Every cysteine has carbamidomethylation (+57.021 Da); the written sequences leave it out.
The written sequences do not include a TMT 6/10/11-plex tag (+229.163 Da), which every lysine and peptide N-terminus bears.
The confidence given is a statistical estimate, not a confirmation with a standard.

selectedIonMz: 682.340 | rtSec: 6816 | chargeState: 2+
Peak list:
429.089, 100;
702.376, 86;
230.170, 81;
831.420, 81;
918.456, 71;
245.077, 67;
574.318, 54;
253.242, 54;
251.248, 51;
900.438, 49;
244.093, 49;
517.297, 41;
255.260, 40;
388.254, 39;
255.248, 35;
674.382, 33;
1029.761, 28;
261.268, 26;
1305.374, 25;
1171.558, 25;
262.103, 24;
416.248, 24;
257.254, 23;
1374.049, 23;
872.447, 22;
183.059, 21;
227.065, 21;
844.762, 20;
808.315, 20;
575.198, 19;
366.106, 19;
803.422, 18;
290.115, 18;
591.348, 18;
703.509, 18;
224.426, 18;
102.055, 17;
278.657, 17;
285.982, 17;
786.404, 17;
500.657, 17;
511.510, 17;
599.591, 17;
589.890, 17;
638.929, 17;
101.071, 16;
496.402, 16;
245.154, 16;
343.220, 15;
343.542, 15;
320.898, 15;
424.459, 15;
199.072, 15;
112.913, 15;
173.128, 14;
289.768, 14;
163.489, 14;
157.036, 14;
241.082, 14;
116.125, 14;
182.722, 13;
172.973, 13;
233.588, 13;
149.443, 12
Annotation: 262.10 = y2 +QD | 416.25 = b1 +W | 517.30 = b2 +T | 574.32 = b3 +G | 702.38 = b4 +Q | 831.42 = b5 +E | 918.46 = b6 +S | 244.09 = y2-H2O | 245.08 = y2-NH3 | 900.44 = b6-H2O | 388.25 = a1 | 674.38 = a4 | 803.42 = a5 | 101.07 = Imm-Q | 102.06 = Imm-E | 230.17 = intact tag
Call: WTGQESLAQD (secure, 99%)
Protein's organism: Cyprinodon variegatus | Observed mass: 1362.665 Da

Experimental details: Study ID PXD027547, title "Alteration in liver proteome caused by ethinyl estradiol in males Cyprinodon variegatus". The analysed material came from Cyprinodon variegatus. The protease here was trypsin. Acquired on LTQ Orbitrap Elite.